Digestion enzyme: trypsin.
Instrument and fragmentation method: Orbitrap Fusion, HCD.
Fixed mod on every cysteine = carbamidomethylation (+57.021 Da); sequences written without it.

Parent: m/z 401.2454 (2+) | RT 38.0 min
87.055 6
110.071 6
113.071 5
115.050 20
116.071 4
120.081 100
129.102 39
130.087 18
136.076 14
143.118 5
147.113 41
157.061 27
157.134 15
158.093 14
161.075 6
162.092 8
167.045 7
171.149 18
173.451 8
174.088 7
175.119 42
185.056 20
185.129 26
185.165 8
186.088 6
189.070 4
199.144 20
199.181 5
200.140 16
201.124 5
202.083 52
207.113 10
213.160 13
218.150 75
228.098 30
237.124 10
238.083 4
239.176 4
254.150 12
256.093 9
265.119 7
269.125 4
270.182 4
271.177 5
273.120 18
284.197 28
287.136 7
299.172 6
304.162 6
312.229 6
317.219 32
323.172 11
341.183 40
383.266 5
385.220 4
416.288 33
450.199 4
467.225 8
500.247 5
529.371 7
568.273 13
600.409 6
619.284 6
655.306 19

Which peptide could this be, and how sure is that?
SNAIVVAK (99%)

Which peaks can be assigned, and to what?
87.055 N immonium, 129.102 y1-H2O, 130.087 y1-NH3, 147.113 y1, 174.088 a2, 185.056 b2-NH3, 200.140 y2-H2O, 201.124 y2-NH3, 202.083 b2, 218.150 y2, 256.093 b3-NH3, 270.182 internal VVA, 273.120 b3, 284.197 internal AIV, 299.172 internal NAI, 312.229 internal IVV, 317.219 y3, 383.266 internal AIVV, 416.288 y4, 529.371 y5, 600.409 y6

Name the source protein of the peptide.
Bifunctional purine biosynthesis protein PurH (purH, Q8REV6), residues 405 to 412.